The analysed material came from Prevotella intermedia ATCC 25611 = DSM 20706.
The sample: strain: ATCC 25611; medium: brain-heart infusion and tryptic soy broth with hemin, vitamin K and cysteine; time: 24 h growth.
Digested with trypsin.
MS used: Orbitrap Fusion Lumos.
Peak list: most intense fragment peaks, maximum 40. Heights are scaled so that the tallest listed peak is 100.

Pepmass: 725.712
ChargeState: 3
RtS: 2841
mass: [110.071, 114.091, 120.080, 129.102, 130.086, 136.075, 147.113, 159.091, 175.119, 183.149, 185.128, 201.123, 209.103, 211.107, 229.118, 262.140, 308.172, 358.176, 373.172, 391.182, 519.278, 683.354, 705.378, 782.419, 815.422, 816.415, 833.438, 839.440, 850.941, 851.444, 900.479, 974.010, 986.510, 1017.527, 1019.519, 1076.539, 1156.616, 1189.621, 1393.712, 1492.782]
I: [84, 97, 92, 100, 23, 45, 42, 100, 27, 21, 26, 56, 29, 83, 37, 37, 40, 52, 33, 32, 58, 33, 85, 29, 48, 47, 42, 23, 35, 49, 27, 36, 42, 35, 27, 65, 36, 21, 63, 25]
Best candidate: (ac)-VSFVAHVGFLGWQSVKEDK
Confidence: 0.70
Interpreted peaks: imm H 110.07, a1 114.09, imm F 120.08, y1-H2O 129.10, y1-NH3 130.09, y1 147.11, imm W 159.09, a2 201.12, int(AH) 209.10, b2-H2O 211.11, b2 229.12, y2 262.14, int(VAH) 308.17, b3-H2O 358.18, y3-H2O 373.17, y3 391.18, y4 519.28, b6 683.35, y6 705.38, b7 782.42, y14^2 815.42, y7-NH3 816.42, y7 833.44, b8 839.44, y15^2 850.94, y15^2 M+1 851.44, y16^2 900.48, y17^2 974.01, b9 986.51, y18^2 1017.53, y8 1019.52, y9 1076.54, b11 1156.62, y10 1189.62, y12 1393.71, y13 1492.78